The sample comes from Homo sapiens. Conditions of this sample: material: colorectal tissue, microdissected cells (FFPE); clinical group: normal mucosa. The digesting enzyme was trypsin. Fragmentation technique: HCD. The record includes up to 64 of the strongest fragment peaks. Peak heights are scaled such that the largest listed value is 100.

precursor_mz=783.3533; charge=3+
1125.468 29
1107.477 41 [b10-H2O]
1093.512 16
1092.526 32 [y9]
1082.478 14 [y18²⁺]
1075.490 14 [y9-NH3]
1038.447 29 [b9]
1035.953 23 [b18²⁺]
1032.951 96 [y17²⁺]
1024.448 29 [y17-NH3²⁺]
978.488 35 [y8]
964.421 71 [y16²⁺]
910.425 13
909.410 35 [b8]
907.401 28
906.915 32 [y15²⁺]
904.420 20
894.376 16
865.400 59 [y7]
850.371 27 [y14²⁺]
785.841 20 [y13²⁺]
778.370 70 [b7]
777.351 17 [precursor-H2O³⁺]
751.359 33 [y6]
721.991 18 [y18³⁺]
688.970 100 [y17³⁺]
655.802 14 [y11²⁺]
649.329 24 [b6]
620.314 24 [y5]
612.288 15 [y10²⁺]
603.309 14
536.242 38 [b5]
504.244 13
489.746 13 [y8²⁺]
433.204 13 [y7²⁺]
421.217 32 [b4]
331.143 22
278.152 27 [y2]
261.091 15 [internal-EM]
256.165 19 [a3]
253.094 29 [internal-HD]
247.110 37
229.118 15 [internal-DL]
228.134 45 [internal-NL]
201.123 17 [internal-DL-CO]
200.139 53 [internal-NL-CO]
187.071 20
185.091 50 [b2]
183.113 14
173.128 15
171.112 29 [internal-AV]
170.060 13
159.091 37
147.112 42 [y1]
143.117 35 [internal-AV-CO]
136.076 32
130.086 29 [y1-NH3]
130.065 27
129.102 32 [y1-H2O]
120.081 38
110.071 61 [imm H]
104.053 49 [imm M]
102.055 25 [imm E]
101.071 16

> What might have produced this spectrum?
[Acetyl]-AAVHDLEMESMNLNMGREMK, probability 0.99